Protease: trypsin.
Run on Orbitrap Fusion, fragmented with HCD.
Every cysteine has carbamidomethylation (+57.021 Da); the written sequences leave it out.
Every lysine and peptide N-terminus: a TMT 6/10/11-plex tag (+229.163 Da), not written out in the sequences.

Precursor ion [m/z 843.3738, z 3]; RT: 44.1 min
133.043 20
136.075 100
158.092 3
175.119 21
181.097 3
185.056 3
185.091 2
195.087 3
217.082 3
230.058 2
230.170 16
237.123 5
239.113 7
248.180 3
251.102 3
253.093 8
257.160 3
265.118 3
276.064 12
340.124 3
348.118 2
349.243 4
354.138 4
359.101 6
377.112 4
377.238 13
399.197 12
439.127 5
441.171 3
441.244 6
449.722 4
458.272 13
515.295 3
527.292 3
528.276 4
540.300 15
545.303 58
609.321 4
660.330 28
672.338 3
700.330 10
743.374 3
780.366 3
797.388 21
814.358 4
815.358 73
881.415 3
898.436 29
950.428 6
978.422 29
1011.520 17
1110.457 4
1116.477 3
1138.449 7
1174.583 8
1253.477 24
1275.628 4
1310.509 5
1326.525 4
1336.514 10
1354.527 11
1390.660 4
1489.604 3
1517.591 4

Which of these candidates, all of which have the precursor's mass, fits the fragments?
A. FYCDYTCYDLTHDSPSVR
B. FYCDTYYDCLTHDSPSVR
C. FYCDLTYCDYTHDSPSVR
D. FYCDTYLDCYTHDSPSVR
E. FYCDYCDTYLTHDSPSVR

Result: E, FYCDYCDTYLTHDSPSVR. Matches (b and y ions) = 15 for A, 14 for B, 12 for C, 12 for D and 21 for E.

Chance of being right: 0.99
Labelled peaks: 133.043 (imm(C(cam))), 136.075 (imm(Y)), 158.092 (y(1)-NH3), 175.119 (y(1)), 185.091 (int SP), 217.082 (int DT), 230.170 (cleaved tag), 237.123 (int TY-CO), 239.113 (int TH), 253.093 (int HD), 257.160 (y(2)-NH3), 265.118 (int TY), 276.064 (int CD), 340.124 (int HDS), 349.243 (a(1)), 354.138 (int THD), 359.101 (int CDT-H2O), 377.112 (int CDT), 377.238 (b(1)), 399.197 (y(7)^2), 439.127 (int YCD), 441.171 (int THDS), 441.244 (y(4)-NH3), 449.722 (y(8)^2), 458.272 (y(4)), 527.292 (y(5)-H2O), 528.276 (y(5)-NH3), 540.300 (b(2)), 545.303 (y(5)), 660.330 (y(6)), 672.338 (a(3)), 700.330 (b(3)), 780.366 (y(7)-NH3), 797.388 (y(7)), 815.358 (b(4)), 881.415 (y(8)-NH3), 898.436 (y(8)), 950.428 (a(5)), 978.422 (b(5)), 1011.520 (y(9)), 1110.457 (a(6)), 1138.449 (b(6)), 1174.583 (y(10)), 1253.477 (b(7)), 1275.628 (y(11)), 1326.525 (a(8)), 1336.514 (b(8)-H2O), 1354.527 (b(8)), 1390.660 (y(12)), 1517.591 (b(9))